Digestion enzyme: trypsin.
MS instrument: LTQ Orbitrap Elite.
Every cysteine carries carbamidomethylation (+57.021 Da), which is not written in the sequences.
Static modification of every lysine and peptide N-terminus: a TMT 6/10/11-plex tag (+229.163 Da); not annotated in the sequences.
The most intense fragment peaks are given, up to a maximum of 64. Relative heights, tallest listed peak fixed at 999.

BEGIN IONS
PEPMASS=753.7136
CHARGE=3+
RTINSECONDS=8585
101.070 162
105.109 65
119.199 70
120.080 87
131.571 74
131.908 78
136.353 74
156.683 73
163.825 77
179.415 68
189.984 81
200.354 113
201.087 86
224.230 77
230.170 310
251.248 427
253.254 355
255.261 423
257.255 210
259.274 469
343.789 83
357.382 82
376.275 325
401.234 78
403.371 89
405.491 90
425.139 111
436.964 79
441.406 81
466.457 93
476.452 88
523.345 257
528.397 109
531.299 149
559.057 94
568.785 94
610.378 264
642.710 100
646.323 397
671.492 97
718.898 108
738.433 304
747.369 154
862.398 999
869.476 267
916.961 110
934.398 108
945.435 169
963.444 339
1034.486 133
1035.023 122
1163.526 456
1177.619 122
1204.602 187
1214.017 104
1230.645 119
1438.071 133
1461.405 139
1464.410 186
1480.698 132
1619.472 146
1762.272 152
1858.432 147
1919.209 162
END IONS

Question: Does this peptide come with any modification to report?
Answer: No, none to report.

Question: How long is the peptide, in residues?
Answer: It has 16 residues.

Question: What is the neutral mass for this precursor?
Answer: Take the m/z, subtract 1.00728, multiply what remains by 3, and you get 2258.119 Da.

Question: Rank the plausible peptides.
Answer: ETADTDTAEQVMQSFK
Certainty: confident, 99%
Could also be: none

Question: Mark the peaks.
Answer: Imm-Q (101.070), Imm-F (120.080), cleaved tag (230.170), y1 (376.275), y2 (523.345), b3 (531.299), y3 (610.378), b4 (646.323), y4 (738.433), b5 (747.369), b6 (862.398), y5 (869.476), b7-H2O (945.435), b7 (963.444), b8 (1034.486), b9 (1163.526)